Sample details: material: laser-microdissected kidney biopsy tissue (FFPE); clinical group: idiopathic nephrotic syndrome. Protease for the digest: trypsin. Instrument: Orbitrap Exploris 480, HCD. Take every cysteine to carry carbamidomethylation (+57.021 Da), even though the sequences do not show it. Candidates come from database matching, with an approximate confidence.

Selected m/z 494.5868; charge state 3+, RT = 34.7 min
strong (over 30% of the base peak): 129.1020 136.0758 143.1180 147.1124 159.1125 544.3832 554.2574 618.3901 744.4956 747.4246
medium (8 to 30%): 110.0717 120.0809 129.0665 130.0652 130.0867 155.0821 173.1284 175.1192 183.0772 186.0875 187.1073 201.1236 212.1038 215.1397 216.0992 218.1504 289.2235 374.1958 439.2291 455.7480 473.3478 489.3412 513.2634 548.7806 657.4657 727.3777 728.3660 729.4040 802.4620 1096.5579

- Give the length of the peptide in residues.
  Peptide length = 13 residues.

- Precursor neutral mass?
  1480.739 Da; that is (m/z − 1.00728) times 3.

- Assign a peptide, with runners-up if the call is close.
  QASVADYEETVK[+14.0157]K, very likely

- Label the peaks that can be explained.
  [(129.1020, "y(1)-H2O+"), (130.0867, "y(1)-NH3+"), (136.0758, "immonium Y"), (147.1124, "y(1)+"), (159.1125, "internal-SV-CO"), (173.1284, "internal-TV-CO"), (183.0772, "b(2)-NH3+"), (187.1073, "internal-SV"), (201.1236, "internal-TV"), (289.2235, "y(2)+"), (439.2291, "b(5)-H2O+"), (455.7480, "y(7)++"), (489.3412, "y(4)+"), (513.2634, "y(8)++"), (548.7806, "y(9)++"), (554.2574, "b(6)-H2O+"), (618.3901, "y(5)+"), (747.4246, "y(6)+"), (1096.5579, "y(9)+")]